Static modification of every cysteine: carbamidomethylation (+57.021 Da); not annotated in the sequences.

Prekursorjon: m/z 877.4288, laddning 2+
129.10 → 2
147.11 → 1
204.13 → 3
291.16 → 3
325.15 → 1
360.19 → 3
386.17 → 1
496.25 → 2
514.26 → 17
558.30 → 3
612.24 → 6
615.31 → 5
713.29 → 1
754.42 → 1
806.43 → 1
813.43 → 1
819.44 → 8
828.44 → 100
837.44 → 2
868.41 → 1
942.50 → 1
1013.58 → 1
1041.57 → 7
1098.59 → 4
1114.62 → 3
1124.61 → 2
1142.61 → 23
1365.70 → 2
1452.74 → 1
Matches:
- SSQVRPVSTVTPGS(ph)SGK, very likely
Mass error: +1.3 ppm; Backbone bonds with an ion: 8 of 16; Species: Mus musculus
Peaks accounted for: y1-H2O+ = 129.10 | y1+ = 147.11 | y2+ = 204.13 | y3+ = 291.16 | y4-H3PO4+ = 360.19 | y6-H3PO4+ = 514.26 | b5+ = 558.30 | y6+ = 612.24 | y7-H3PO4+ = 615.31 | y7+ = 713.29 | b7+ = 754.42 | precursor-H3PO4++ = 828.44 | precursor-H2O++ = 868.41 | b9+ = 942.50 | a10+ = 1013.58 | b10+ = 1041.57 | a11+ = 1114.62 | b11-H2O+ = 1124.61 | b11+ = 1142.61 | b14-H3PO4+ = 1365.70 | b15-H3PO4+ = 1452.74

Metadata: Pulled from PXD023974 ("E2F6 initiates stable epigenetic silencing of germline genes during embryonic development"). Sampled organism(s): Mus musculus. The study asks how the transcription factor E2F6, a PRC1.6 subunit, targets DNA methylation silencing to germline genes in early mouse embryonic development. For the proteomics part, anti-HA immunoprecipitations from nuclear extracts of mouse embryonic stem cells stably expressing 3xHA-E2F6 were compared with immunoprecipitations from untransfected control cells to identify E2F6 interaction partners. Experimental condition: strain: E14TG2a embryonic stem cells; material: nuclear extract; genotype: control (no tagged E2F6); treatment: anti-HA immunoprecipitation. Note that the instrument was Q Exactive Plus.